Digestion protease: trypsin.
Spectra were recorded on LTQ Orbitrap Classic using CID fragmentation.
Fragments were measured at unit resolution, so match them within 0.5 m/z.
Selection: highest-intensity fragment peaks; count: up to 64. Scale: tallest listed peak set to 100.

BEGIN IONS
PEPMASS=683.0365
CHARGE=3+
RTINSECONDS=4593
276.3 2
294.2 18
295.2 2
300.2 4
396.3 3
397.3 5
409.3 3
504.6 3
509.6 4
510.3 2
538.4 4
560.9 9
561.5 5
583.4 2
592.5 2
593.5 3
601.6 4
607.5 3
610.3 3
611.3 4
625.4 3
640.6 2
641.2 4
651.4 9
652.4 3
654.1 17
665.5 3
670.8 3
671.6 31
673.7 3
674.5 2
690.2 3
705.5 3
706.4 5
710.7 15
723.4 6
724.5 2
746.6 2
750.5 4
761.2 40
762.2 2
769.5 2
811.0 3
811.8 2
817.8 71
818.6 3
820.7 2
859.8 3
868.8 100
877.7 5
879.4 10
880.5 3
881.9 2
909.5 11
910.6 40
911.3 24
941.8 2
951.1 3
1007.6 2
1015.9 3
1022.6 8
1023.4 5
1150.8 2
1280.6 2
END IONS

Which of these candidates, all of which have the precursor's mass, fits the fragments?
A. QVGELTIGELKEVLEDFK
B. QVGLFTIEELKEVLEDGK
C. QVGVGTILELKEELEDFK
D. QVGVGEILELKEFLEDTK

A: QVGELTIGELKEVLEDFK.

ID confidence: 0.99
Ion assignments:
y2-H2O: 276.3
y2: 294.2
b4-NH3: 397.3
y3: 409.3
y4: 538.4
y9(2+): 560.9
b6-H2O: 610.3
b6-NH3: 611.3
y10(2+): 625.4
y5: 651.4
y5+i: 652.4
y11(2+): 654.1
y12(2+): 710.7
b7-H2O: 723.4
y6: 750.5
y13(2+): 761.2
b15-H2O(2+): 811.0
y14(2+): 817.8
b16-H2O(2+): 868.8
b16(2+): 877.7
y7: 879.4
y7+i: 880.5
b9-H2O: 909.5
y16(2+): 910.6
y8: 1007.6
b10-H2O: 1022.6
b10-H2O+i: 1023.4